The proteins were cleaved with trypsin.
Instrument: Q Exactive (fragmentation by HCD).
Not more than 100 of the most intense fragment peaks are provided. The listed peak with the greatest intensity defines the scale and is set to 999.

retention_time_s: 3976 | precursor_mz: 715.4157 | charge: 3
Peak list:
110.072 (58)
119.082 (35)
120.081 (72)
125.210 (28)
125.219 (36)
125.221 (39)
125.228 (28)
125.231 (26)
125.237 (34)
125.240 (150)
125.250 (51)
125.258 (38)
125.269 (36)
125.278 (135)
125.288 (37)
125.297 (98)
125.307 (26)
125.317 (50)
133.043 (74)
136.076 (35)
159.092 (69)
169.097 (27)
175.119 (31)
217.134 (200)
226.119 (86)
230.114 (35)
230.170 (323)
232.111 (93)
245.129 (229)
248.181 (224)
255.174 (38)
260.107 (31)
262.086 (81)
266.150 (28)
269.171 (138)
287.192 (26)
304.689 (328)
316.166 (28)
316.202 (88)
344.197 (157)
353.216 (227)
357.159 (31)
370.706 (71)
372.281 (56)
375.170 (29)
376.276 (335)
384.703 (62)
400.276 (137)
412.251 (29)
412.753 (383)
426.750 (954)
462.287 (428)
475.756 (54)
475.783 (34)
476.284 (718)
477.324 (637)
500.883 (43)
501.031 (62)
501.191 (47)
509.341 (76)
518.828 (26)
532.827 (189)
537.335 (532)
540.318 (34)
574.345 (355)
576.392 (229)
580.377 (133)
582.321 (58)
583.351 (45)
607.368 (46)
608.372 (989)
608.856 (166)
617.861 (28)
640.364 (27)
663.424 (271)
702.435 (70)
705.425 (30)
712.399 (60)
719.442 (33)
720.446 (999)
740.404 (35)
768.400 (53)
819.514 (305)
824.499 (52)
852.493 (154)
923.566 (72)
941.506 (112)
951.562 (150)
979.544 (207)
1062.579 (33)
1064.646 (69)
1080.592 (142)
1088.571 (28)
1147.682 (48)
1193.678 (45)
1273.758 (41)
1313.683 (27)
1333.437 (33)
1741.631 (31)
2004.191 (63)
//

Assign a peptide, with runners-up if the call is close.
(tmt)-GLHAPFVLTC(cam)VGSVTK(tmt)
Match confidence: 99%

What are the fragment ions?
{"y5": 720.446, "b4": 608.372, "b6 2+": 426.750, "b7 2+": 476.284, "y2": 477.324, "b3": 537.335, "b9-H2O 2+": 574.345, "y1": 376.276, "b4 2+": 304.689, "cleaved tag": 230.170, "y6": 819.514, "y4": 663.424, "int(PF)": 245.129, "y3": 576.392, "b5 2+": 353.216, "y7": 979.544, "int(PF-CO)": 217.134, "b8 2+": 532.827, "int(PFV)": 344.197, "b6": 852.493, "b7": 951.562, "y8": 1080.592, "b3 2+": 269.171, "b2": 400.276, "a4": 580.377, "int(C(cam)V-CO)": 232.111, "int(TC(cam))": 262.086, "a3": 509.341, "immonium C(cam)": 133.043, "immonium F": 120.081, "a7": 923.566, "y5-H2O": 702.435, "b8": 1064.646, "immonium H": 110.072, "a2": 372.281, "a6": 824.499, "b9-H2O": 1147.682, "b9 2+": 583.351, "y9": 1193.678, "y8-H2O": 1062.579, "int(C(cam)V)": 260.107, "int(LTC(cam)-H2O)": 357.159, "b5": 705.425, "int(LTC(cam))": 375.170, "int(APF)": 316.166, "int(AP)": 169.097, "b1": 287.192}

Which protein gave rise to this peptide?
5'-3' exoribonuclease (A0A8C4ZYF4), residues 44 to 59 (shared; other genes: 2).

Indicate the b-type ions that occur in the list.
b1, b2, b3, b4, b5, b6, b7, b8 and b9.

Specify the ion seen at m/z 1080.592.
The ion observed at m/z 1080.592 is y8. It represents the last 8 residues (TCVGSVTK), charge 1+.

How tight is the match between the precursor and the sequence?
Compared with the calculated m/z (715.4149), the error amounts to +1.1 ppm.